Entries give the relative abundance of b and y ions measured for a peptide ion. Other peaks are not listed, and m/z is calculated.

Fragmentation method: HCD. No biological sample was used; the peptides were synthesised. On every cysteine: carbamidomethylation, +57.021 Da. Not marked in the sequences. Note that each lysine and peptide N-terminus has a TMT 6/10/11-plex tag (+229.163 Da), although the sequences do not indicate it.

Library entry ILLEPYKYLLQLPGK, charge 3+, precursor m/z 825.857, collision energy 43
265.68/2 "y3++",
343.25/51 "b1+",
376.28/20 "y1+",
433.30/10 "y2+",
456.34/42 "b2+",
530.35/100 "y3+",
569.42/24 "b3+",
643.43/16 "y4+",
658.42/16 "b7++",
698.46/29 "b4+",
739.95/15 "b8++",
771.49/6 "y5+",
795.52/2 "b5+",
796.50/12 "b9++",
853.04/7 "b10++",
884.58/5 "y6+",
889.55/4 "y11++",
917.07/5 "b11++",
958.58/2 "b6+",
973.61/3 "b12++",
997.66/2 "y7+",
1160.72/3 "y8+"

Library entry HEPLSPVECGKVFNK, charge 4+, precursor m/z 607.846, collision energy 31
297.17/50 "b3++",
376.28/33 "y1+",
397.22/17 "b5++",
490.32/17 "y2+",
496.27/50 "b2+",
545.98/50 "y10+++",
575.87/50 "y6++",
637.39/33 "y3+",
655.89/50 "y7++",
706.41/33 "b4+",
720.41/100 "y8++",
769.94/33 "y9++",
793.44/50 "b5+",
818.47/100 "y10++",
861.98/50 "y11++"

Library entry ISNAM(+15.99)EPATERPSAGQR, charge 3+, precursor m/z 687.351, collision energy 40
175.12/54 "y1+",
303.18/2 "y2+",
343.25/33 "b1+",
360.20/5 "y3+",
386.21/24 "y7++",
430.29/15 "b2+",
431.24/7 "y4+",
450.74/10 "y8++",
501.26/5 "y9++",
518.27/6 "y5+",
536.78/3 "y10++",
544.33/40 "b3+",
585.30/100 "y11++",
649.83/9 "y12++",
723.37/2 "b11++",
762.40/8 "b5+",
771.42/3 "y7+",
859.40/3 "y16++",
879.44/1 "b15++",
891.44/9 "b6+",
900.46/2 "y8+",
943.47/2 "b16++",
1169.60/5 "y11+",
1298.64/1 "y12+"

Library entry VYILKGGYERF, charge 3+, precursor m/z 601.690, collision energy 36
166.09/47 "y1+",
226.12/2 "y3++",
322.19/36 "y2+",
329.24/59 "b1+",
451.23/3 "y3+",
492.30/48 "b2+",
538.37/50 "b5++",
543.30/14 "y7++",
566.88/17 "b6++",
595.39/76 "b7++",
599.84/26 "y8++",
605.39/47 "b3+",
614.29/3 "y4+",
656.38/25 "y9++",
671.31/7 "y5+",
676.92/57 "b8++",
718.47/20 "b4+",
728.34/32 "y6+",
737.92/100 "y10++",
741.44/97 "b9++",
1085.59/10 "y7+",
1198.68/11 "y8+",
1311.76/6 "y9+",
1474.83/7 "y10+"

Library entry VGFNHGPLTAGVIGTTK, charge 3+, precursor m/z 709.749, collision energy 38
329.24/10 "b1+",
376.28/43 "y1+",
386.26/7 "b2+",
392.72/31 "b5++",
421.23/83 "b6++",
469.76/25 "b7++",
477.32/24 "y2+",
526.30/32 "b8++",
533.33/13 "b3+",
576.82/8 "b9++",
578.37/21 "y3+",
612.34/14 "b10++",
635.39/100 "y4+",
640.85/66 "b11++",
647.37/72 "b4+",
690.39/14 "b12++",
746.93/2 "b13++",
748.48/69 "y5+",
784.43/40 "b5+",
841.45/36 "b6+",
847.55/11 "y6+",
904.57/32 "y7+",
975.60/18 "y8+",
1051.59/2 "b8+",
1076.65/15 "y9+",
1189.74/2 "y10+",
1280.69/3 "b11+",
1286.79/3 "y11+",
1343.81/2 "y12+",
1379.76/2 "b12+"

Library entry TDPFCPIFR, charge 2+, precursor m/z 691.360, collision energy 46
175.12/46 "y1+",
322.19/11 "y2+",
331.22/19 "b1+",
435.27/1 "y3+",
446.24/100 "b2+",
532.32/20 "y4+",
543.30/31 "b3+",
690.37/31 "b4+",
692.35/7 "y5+",
839.42/3 "y6+",
850.40/12 "b5+",
936.48/70 "y7+"

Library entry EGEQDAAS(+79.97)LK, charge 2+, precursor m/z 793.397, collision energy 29
359.21/33 "b1+",
376.28/55 "y1+",
416.23/11 "b2+",
489.36/60 "y2+",
545.28/29 "b3+",
656.36/5 "y3+",
673.34/14 "b4+",
788.36/100 "b5+",
798.43/10 "y5+",
859.40/18 "b6+",
930.44/17 "b7+"

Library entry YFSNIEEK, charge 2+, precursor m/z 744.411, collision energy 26
376.28/83 "y1+",
393.23/100 "b1+",
505.32/72 "y2+",
540.30/58 "b2+",
627.33/21 "b3+",
634.36/57 "y3+",
741.38/38 "b4+",
747.45/36 "y4+",
854.46/42 "b5+",
861.49/24 "y5+",
948.52/57 "y6+",
983.50/45 "b6+",
1095.59/81 "y7+",
1112.55/38 "b7+"

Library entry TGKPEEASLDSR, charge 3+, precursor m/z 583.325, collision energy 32
175.12/3 "y1+",
262.15/62 "y2+",
331.22/1 "b1+",
373.25/5 "b3++",
486.30/4 "b5++",
550.82/5 "b6++",
586.34/3 "b7++",
629.86/5 "b8++",
648.33/2 "y6+",
686.40/3 "b9++",
709.38/2 "y11++",
743.91/100 "b10++",
777.37/1 "y7+",
787.43/3 "b11++",
1003.47/3 "y9+"

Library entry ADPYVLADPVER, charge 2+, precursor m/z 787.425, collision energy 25
175.12/8 "y1+",
301.21/5 "b1+",
416.23/61 "b2+",
500.28/100 "y4+",
615.31/1 "y5+",
676.35/2 "b4+",
686.35/1 "y6+",
775.42/6 "b5+",
799.43/2 "y7+",
888.50/3 "b6+",
959.54/2 "b7+",
1074.57/43 "b8+",
1158.62/21 "y10+",
1273.64/2 "y11+"

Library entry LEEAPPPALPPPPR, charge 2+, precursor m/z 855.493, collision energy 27
175.12/1 "y1+",
272.17/2 "y2+",
343.25/24 "b1+",
369.22/3 "y3+",
466.28/6 "y4+",
471.28/2 "y9++",
472.30/24 "b2+",
519.81/8 "y10++",
563.33/40 "y5+",
601.34/45 "b3+",
672.38/100 "b4+",
676.41/3 "y6+",
747.45/1 "y7+",
769.43/10 "b5+",
844.50/6 "y8+",
941.56/12 "y9+",
1034.57/5 "b8+",
1038.61/69 "y10+",
1109.65/18 "y11+",
1147.66/23 "b9+",
1238.69/8 "y12+",
1244.71/1 "b10+",
1367.73/9 "y13+"

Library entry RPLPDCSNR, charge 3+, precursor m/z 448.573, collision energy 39
175.12/38 "y1+",
193.64/11 "b1++",
242.17/4 "b2++",
289.16/4 "y2+",
298.71/14 "b3++",
347.23/6 "b4++",
374.66/17 "y6++",
376.19/15 "y3+",
386.27/5 "b1+",
404.75/100 "b5++",
484.76/18 "b6++",
528.28/11 "b7++",
536.22/78 "y4+",
585.30/19 "b8++",
596.41/4 "b3+",
651.25/41 "y5+",
748.30/66 "y6+",
808.49/3 "b5+",
861.39/3 "y7+",
958.44/17 "y8+"

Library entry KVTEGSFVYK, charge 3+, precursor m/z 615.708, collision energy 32
294.22/13 "b1++",
343.75/14 "b2++",
376.28/37 "y1+",
394.28/24 "b3++",
458.80/47 "b4++",
487.31/27 "b5++",
530.82/53 "b6++",
539.34/95 "y2+",
604.36/100 "b7++",
638.41/42 "y3+",
653.89/70 "b8++",
735.42/12 "b9++",
785.48/17 "y4+",
872.51/9 "y5+",
929.53/22 "y6+",
1058.57/7 "y7+",
1060.64/5 "b6+",
1159.62/11 "y8+",
1306.78/10 "b8+"